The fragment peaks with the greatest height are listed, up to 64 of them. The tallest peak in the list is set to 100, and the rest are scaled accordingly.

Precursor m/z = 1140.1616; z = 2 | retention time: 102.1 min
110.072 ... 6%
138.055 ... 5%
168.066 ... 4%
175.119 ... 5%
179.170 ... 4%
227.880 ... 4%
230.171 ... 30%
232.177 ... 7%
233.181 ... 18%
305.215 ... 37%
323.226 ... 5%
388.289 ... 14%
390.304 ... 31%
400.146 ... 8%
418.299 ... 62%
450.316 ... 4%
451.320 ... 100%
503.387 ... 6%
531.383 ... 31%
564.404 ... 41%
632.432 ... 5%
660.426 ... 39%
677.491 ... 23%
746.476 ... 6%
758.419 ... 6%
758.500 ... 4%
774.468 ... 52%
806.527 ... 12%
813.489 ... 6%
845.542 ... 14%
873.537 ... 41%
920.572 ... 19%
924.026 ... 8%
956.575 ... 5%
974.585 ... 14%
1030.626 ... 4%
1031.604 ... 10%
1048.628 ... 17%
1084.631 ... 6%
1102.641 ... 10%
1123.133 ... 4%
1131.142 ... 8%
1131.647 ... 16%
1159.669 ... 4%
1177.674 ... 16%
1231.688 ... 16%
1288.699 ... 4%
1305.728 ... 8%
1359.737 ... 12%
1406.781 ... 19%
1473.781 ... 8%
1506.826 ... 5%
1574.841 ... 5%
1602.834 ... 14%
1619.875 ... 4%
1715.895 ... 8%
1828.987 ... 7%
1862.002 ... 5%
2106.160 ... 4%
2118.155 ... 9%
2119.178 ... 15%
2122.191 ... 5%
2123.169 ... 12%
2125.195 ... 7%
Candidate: [+304.2071]-LLENVTQEQNELLK[+304.2071], firm
Mods: a TMTpro tag on the N-terminus and a TMTpro tag on K14
Molecular formula: C88[13C]14H173N21[15N]4O32
Error: +2.5 ppm
Explained intensity: 79%
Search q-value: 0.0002
From protein: Nesprin-2 (SYNE2, Q8WXH0)
Peak identities: 305.215 intact tag | 390.304 a1 | 418.299 b1 | 451.320 y1 | 503.387 a2 | 531.383 b2 | 564.404 y2 | 632.432 a3 | 660.426 b3 | 677.491 y3 | 746.476 a4 | 774.468 b4 | 806.527 y4 | 845.542 a5 | 873.537 b5 | 920.572 y5 | 956.575 b6-H2O | 974.585 b6 | 1030.626 y6-H2O | 1031.604 y6-NH3 | 1048.628 y6 | 1084.631 b7-H2O | 1102.641 b7 | 1131.142 prec-H2O^2 | 1131.647 prec-NH3^2 | 1159.669 y7-H2O | 1177.674 y7 | 1231.688 b8 | 1288.699 y8-NH3 | 1305.728 y8 | 1359.737 b9 | 1406.781 y9 | 1473.781 b10 | 1574.841 a11 | 1602.834 b11 | 1619.875 y11 | 1715.895 b12 | 1828.987 b13 | 1862.002 y13

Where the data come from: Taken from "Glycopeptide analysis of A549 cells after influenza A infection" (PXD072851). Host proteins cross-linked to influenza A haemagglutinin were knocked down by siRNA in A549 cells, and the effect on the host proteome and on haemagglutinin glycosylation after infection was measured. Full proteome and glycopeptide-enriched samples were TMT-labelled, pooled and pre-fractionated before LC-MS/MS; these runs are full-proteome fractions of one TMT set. Sample details: organism: Homo sapiens; influenza A virus; strain: A549; material: cells; fraction: F13. Digestion was done with trypsin. Fragment ions were generated by HCD.